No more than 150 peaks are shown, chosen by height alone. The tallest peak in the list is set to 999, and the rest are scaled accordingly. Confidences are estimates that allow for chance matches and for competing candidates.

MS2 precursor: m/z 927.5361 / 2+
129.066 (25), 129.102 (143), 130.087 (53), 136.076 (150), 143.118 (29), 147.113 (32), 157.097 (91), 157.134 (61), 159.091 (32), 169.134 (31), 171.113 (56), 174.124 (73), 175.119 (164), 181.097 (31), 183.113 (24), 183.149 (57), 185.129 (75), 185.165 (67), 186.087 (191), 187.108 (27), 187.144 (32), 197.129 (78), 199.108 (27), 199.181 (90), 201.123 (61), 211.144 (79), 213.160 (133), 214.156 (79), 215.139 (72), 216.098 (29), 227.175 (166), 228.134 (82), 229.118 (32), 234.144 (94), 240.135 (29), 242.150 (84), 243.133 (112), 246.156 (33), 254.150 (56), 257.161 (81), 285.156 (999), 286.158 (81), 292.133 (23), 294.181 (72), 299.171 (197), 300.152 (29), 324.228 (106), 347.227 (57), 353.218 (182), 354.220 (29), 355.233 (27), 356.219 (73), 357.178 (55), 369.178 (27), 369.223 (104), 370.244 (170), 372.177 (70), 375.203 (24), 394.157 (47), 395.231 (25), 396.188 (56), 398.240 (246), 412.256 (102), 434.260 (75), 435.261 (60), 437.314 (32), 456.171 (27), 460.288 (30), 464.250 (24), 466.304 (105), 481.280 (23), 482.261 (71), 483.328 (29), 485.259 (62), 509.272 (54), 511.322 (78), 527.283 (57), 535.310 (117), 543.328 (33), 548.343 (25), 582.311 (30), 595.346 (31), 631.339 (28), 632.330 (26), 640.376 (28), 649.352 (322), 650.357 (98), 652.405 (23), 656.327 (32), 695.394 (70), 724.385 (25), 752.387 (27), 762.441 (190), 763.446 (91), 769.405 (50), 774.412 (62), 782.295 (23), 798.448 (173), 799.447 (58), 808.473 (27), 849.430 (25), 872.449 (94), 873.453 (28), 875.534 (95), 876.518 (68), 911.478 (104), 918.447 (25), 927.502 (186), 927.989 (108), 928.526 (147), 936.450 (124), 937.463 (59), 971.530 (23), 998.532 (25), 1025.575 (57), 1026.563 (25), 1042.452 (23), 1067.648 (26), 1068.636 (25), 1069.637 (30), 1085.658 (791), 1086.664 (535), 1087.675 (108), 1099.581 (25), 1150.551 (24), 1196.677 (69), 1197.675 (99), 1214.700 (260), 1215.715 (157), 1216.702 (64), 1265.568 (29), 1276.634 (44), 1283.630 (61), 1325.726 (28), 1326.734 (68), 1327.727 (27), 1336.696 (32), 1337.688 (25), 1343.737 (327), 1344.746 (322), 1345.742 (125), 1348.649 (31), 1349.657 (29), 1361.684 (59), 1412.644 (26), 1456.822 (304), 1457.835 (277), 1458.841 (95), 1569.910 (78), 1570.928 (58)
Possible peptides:
- VGQILEEPLLINTSLSK | very strong
Calculated monoisotopic mass: 1853.0510 Da
Error: +3.6 ppm
Explained intensity: 64%
Cleavages seen: 13 of 16
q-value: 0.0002
Stretches of unproven order: V1-G2, P8-L10
Labelled peaks: 129.102 = a2, 130.087 = y1-NH3, 147.113 = y1, 157.097 = b2, 183.113 = int. SL-H2O, 183.149 = int. PL-CO, 186.087 = int. GQ, 199.181 = int. IL-CO, 201.123 = int. SL, 211.144 = int. PL, 214.156 = int. QI-CO, 215.139 = int. LE-CO, 216.098 = int. NT, 227.175 = int. IL, 228.134 = int. IN, 234.144 = y2, 242.150 = int. QI, 243.133 = int. LE, 257.161 = a3, 285.156 = b3, 286.158 = b3 isotope, 299.171 = int. GQI, 324.228 = int. PLL, 347.227 = y3, 355.233 = int. QIL, 356.219 = int. ILE, 370.244 = a4, 372.177 = int. LEE, 398.240 = b4, 412.256 = int. GQIL, 434.260 = y4, 437.314 = int. PLLI, 483.328 = a5, 485.259 = int. ILEE, 511.322 = b5, 535.310 = y5, 543.328 = y10 2+, 631.339 = y6-H2O, 632.330 = y6-NH3, 640.376 = b6, 649.352 = y6, 650.357 = y6 isotope, 652.405 = int. PLLINT, 752.387 = b7-NH3, 762.441 = y7, 763.446 = y7 isotope, 769.405 = b7, 849.430 = b8-NH3, 1067.648 = y10-H2O, 1068.636 = y10-NH3, 1069.637 = y10-NH3 isotope, 1085.658 = y10, 1086.664 = y10 isotope, 1087.675 = y10 2nd isotope, 1196.677 = y11-H2O, 1197.675 = y11-NH3, 1214.700 = y11, 1325.726 = y12-H2O, 1326.734 = y12-NH3, 1327.727 = y12-NH3 isotope, 1343.737 = y12, 1344.746 = y12 isotope, 1345.742 = y12 2nd isotope, 1456.822 = y13, 1457.835 = y13 isotope, 1458.841 = y13 2nd isotope, 1569.910 = y14

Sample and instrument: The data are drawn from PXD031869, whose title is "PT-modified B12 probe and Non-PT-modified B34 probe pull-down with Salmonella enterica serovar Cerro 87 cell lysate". The biological material was derived from Salmonella enterica subsp. enterica serovar Cerro. Conditions of this sample: strain: Cerro 87; material: cell lysate pull-down; medium: LB; treatment: PT-modified DNA probe B12 pull-down. Protease: trypsin. The instrument in this experiment was Q Exactive.